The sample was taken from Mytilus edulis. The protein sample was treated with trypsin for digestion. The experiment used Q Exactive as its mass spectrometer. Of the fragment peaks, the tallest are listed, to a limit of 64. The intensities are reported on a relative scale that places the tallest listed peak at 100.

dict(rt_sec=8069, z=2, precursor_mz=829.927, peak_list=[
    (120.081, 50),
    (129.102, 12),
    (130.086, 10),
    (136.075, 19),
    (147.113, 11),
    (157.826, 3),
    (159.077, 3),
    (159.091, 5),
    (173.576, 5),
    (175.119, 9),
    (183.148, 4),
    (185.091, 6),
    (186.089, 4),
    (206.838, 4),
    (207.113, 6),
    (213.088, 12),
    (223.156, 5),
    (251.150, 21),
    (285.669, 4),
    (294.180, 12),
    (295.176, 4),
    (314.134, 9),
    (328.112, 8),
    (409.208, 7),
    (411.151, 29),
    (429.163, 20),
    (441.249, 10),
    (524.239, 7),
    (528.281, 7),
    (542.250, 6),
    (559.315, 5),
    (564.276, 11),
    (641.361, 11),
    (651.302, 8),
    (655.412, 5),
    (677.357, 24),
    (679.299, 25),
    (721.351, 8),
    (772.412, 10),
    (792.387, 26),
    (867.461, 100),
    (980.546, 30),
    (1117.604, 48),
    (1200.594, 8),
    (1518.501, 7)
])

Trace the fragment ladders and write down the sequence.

The precursor ion at m/z 829.927 carries charge 2+, so its neutral mass is 1657.839 Da.

We read the y series from the C-terminus, starting from water plus a proton (19.018):
y1 147.113: +128.095 = K
y2 294.180: +147.067 = F
y3 441.249: +147.069 = F
y4 528.281: +87.032 = S
y5 641.361: +113.080 = L/I
y7 867.461: +226.100 = maybe E + P; order not shown
y8 980.546: +113.085 = L/I
y9 1117.604: +137.058 = H
Mass difference, last y ion to MH+: 541.24 = an unresolved gap

b ions in order from the N-terminus, measured from a proton (1.007):
b2 213.088: +212.081 = maybe D + P; order not shown
b3 328.112: +115.024 = D
b4 429.163: +101.051 = T
b5 542.250: +113.087 = L/I
b6 679.299: +137.049 = H
b7 792.387: +113.088 = L/I

These singly charged ions give only part of the sequence: <212.081>DTLHL<226.100>LSFFK. L stands for leucine or isoleucine, which have the same mass.

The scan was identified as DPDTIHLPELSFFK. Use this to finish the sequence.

The gap of 212.081 is DP, calculated 212.080.
The gap of 226.100 is PE, calculated 226.095.
The peptide's calculated mass is 1657.835 Da.

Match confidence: high, 99%
Peak assignments: 120.081 immonium F, 129.102 y(1)-18, 130.086 y(1)-17, 147.113 y(1), 185.091 a(2), 213.088 b(2), 223.156 int. IH-28, 251.150 int. IH, 294.180 y(2), 314.134 int. PDT, 328.112 b(3), 411.151 b(4)-18, 429.163 b(4), 441.249 y(3), 524.239 b(5)-18, 528.281 y(4), 542.250 b(5), 564.276 int. PDTIH, 641.361 y(5), 677.357 int. PDTIHL, 679.299 b(6), 721.351 int. PELSFF, 772.412 y(13)^2, 792.387 b(7), 867.461 y(7), 980.546 y(8), 1117.604 y(9), 1200.594 b(11)-18